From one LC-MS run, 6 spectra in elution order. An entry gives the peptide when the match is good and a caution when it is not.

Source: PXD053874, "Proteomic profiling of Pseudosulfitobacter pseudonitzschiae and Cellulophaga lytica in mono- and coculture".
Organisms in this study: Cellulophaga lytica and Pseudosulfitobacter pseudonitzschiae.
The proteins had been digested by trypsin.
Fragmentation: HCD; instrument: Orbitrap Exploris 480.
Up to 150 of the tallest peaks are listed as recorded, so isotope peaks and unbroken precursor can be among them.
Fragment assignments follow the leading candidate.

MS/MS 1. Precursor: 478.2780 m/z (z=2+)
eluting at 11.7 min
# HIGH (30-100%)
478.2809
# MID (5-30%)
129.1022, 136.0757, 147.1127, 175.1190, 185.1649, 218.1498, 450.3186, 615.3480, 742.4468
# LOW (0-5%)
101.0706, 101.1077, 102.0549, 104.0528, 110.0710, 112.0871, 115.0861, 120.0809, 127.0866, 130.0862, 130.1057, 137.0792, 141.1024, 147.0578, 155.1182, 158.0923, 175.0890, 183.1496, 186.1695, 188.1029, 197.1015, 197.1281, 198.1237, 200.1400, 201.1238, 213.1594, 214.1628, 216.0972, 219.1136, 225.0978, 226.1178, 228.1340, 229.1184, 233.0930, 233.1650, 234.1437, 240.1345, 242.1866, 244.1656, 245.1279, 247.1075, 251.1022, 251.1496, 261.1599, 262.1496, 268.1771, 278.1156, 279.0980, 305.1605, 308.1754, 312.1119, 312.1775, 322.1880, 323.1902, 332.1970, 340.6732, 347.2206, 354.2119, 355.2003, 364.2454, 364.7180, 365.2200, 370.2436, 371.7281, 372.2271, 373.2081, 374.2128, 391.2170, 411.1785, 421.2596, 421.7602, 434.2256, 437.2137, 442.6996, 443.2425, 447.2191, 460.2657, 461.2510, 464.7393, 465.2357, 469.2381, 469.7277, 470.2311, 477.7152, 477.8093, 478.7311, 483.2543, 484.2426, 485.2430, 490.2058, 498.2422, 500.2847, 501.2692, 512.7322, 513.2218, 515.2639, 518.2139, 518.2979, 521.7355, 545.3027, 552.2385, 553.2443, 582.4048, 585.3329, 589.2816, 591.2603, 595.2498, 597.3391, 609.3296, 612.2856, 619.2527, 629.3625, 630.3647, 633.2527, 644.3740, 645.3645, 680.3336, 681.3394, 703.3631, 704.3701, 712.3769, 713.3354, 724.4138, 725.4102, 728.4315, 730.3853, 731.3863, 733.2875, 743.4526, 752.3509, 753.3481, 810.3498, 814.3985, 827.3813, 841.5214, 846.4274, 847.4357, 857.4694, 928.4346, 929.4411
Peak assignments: nothing assigned
Best hit: unknown

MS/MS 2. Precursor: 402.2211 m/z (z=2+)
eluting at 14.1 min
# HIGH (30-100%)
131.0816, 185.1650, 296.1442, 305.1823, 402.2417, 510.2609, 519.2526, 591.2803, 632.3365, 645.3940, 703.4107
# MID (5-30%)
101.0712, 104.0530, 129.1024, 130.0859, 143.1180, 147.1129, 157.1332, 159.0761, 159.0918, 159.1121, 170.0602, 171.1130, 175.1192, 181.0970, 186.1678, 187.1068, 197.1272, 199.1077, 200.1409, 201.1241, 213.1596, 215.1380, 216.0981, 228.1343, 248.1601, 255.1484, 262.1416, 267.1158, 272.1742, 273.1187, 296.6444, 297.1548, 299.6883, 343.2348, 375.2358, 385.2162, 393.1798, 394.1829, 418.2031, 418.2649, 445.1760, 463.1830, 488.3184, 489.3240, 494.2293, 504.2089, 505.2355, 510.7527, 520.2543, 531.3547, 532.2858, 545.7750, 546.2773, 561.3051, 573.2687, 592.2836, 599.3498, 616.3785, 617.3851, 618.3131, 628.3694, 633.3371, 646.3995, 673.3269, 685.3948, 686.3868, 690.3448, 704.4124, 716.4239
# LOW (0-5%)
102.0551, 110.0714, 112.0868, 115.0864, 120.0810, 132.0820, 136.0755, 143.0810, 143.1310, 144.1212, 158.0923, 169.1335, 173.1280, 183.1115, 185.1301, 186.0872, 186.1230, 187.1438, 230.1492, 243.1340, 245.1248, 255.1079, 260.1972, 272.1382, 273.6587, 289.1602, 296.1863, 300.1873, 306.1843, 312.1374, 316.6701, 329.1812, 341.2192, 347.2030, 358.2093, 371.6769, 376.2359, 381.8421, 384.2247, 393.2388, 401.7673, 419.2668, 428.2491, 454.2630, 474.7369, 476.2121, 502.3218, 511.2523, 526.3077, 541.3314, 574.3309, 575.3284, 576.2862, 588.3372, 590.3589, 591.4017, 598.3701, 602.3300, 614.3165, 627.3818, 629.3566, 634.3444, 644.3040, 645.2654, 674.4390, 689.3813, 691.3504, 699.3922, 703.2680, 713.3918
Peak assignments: 104.0530 (imm. M) | 129.1024 (y1-H2O) | 130.0859 (y1-NH3) | 147.1129 (y1) | 185.1650 (a2) | 186.1678 (a2 13C) | 213.1596 (b2) | 262.1416 (y2) | 296.1442 (y5 2+) | 296.6444 (y5 2+ 13C) | 393.1798 (y3) | 394.1829 (y3 13C) | 445.1760 (PTMD internal) | 476.2121 (y4-H2O) | 494.2293 (y4) | 573.2687 (y5-H2O) | 591.2803 (y5) | 592.2836 (y5 13C) | 673.3269 (y6-NH3) | 690.3448 (y6) | 691.3504 (y6 13C)
Best hit: IVPTMDK
P(correct): 0.95
Explained intensity: 27% | Backbone bonds with an ion: 6 of 6 | Species: Cellulophaga lytica | Order not shown by the fragments: none
Another precursor seems to contribute: VSQILSR, 2+, precursor 401.74. Ions: 175.1192 (y1) | 187.1068 (b2) | 375.2358 (y3) | 428.2491 (b4) | 488.3184 (y4) | 541.3314 (b5) | 616.3785 (y5) | 628.3694 (b6) | 703.4107 (y6)

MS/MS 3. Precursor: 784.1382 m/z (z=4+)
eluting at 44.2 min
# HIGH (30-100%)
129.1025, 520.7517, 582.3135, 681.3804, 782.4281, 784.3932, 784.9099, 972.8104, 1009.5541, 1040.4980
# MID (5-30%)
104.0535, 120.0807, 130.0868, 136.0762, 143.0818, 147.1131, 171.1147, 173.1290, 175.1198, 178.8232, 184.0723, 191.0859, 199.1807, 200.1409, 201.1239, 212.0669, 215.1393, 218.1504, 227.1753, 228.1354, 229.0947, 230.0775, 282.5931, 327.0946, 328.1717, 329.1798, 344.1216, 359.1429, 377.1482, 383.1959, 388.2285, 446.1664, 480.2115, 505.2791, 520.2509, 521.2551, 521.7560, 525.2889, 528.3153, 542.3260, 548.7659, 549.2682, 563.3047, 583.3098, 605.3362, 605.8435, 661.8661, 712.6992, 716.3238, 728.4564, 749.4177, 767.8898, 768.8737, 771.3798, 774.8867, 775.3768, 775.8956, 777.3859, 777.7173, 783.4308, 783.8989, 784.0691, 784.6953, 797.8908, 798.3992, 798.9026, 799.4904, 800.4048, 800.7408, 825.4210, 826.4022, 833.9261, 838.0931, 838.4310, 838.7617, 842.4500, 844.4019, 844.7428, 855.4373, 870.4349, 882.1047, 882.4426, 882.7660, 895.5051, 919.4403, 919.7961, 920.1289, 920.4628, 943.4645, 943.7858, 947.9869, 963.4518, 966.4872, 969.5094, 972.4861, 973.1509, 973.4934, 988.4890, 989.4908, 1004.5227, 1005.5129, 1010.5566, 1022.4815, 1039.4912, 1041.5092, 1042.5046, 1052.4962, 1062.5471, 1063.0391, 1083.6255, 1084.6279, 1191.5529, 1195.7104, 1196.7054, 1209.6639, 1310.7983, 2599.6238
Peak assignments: nothing assigned
Best hit: unidentified

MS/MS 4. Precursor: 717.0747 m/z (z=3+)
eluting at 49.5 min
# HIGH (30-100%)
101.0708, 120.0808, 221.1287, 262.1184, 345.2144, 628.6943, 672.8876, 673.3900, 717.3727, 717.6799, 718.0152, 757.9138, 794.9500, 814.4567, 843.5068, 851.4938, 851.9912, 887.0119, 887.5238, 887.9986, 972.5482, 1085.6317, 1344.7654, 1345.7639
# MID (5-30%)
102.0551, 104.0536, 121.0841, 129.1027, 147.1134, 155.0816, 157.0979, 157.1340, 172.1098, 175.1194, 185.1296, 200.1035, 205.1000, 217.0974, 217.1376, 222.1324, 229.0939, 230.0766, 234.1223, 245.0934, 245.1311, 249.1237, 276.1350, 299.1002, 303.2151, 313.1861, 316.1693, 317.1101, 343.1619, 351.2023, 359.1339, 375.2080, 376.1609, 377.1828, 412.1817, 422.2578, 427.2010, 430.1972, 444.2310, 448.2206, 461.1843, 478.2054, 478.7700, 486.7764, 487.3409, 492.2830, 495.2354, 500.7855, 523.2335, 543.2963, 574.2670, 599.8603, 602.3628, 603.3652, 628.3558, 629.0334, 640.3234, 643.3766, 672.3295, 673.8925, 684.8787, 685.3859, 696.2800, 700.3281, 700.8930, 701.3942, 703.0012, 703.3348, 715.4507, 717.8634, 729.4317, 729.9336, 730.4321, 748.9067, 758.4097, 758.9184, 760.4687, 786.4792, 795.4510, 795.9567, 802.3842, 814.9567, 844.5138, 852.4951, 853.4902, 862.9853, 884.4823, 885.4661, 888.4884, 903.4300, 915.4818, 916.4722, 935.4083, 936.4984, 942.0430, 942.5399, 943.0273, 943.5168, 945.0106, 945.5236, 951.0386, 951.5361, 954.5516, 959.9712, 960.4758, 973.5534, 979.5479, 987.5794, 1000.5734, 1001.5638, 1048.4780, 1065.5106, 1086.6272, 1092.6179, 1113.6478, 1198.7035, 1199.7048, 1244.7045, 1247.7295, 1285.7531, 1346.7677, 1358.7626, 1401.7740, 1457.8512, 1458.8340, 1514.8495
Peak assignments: 101.0708 (imm. Q) | 102.0551 (imm. E) | 104.0536 (imm. M) | 120.0808 (imm. F) | 121.0841 (imm. F 13C) | 129.1027 (y1-H2O) | 147.1134 (y1) | 221.1287 (a2) | 222.1324 (a2 13C) | 249.1237 (b2) | 313.1861 (QAL internal) | 316.1693 (ALM internal) | 345.2144 (y3) | 377.1828 (b3) | 444.2310 (QALM internal) | 448.2206 (b4) | 492.2830 (y4) | 543.2963 (b5-H2O) | 672.8876 (y11 2+) | 673.3900 (y11 2+ 13C) | 673.8925 (y11 2+ 13C2) | 729.4317 (y12 2+) | 729.9336 (y12 2+ 13C) | 730.4321 (y12 2+ 13C2) | 794.9500 (y13 2+) | 795.4510 (y13 2+ 13C) | 795.9567 (y13 2+ 13C2) | 851.4938 (y14 2+) | 851.9912 (y14 2+ 13C) | 852.4951 (y14 2+ 13C2) | 887.0119 (y15 2+) | 942.0430 (y16-H2O 2+) | 951.0386 (y16 2+) | 951.5361 (y16 2+ 13C) | 1344.7654 (y11) | 1345.7639 (y11 13C) | 1346.7677 (y11 13C2) | 1457.8512 (y12)
Best hit: TFQALMLPFIRPEIFPTK
P(correct): 0.90
Explained intensity: 38% | Backbone bonds with an ion: 9 of 17 | Species: Cellulophaga lytica | Order not shown by the fragments: T1-F2, P8-I14, P16-T17

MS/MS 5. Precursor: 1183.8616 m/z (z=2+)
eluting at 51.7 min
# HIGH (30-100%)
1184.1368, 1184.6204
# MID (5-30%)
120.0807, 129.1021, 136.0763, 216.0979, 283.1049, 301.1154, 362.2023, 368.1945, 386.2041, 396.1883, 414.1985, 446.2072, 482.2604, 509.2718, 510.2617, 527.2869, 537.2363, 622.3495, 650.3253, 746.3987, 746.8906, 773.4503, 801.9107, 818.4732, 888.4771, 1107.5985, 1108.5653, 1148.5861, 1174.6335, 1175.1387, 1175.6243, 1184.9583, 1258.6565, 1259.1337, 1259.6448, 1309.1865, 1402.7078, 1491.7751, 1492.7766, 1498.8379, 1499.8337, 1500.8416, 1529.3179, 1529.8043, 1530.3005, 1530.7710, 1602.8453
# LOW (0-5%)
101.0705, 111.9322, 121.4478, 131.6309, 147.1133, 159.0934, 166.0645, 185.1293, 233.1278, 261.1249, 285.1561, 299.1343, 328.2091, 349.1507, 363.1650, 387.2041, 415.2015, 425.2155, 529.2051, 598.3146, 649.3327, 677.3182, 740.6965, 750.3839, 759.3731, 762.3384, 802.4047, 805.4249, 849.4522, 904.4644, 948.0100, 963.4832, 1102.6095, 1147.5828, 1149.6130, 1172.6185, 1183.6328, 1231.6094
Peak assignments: nothing assigned
Best hit: no peptide assigned

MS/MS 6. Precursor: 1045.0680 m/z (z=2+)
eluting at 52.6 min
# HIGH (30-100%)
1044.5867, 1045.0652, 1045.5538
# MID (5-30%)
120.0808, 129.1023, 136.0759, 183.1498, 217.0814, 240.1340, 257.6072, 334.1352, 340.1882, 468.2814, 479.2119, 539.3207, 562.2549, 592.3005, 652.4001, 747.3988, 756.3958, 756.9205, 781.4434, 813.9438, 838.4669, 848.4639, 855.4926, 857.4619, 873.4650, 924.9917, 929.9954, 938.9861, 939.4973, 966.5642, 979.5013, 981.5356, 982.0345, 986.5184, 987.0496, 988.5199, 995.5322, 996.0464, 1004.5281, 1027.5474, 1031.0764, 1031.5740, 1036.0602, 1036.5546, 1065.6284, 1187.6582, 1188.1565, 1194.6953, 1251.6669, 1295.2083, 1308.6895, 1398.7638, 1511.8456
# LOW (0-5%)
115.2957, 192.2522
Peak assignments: nothing assigned
Best hit: unassigned